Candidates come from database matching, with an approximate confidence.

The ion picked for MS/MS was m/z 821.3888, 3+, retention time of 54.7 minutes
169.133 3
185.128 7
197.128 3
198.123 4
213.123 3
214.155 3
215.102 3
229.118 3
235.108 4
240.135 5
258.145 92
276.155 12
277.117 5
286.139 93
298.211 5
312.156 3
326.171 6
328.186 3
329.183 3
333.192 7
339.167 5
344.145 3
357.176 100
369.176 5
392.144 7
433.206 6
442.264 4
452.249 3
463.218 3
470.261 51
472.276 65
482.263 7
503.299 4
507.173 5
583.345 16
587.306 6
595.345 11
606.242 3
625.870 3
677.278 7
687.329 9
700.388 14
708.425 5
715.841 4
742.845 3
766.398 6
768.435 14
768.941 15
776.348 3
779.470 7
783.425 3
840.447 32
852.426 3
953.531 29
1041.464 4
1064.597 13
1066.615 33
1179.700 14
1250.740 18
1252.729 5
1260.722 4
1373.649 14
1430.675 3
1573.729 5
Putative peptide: [+57.0215]-IDFEDVIAEPEGTHSFDGIWK
Confidence in the match: 35%
Competing matches: nothing close
Precursor neutral mass: 2461.145 Da
Interpreted peaks: b2 286.139, a2 258.145, y12 1373.649, y12^2 687.329, internal DFE 392.144, b5 677.278, y2 333.192, b3 433.206, y14 1573.729, internal DFED 507.173, y4 503.299, y13-18^2 742.845, y7 852.426, internal DVI 328.186, b6 776.348, internal EDV 344.145

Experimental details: Digestion was done with trypsin. Spectra were acquired by HCD fragmentation.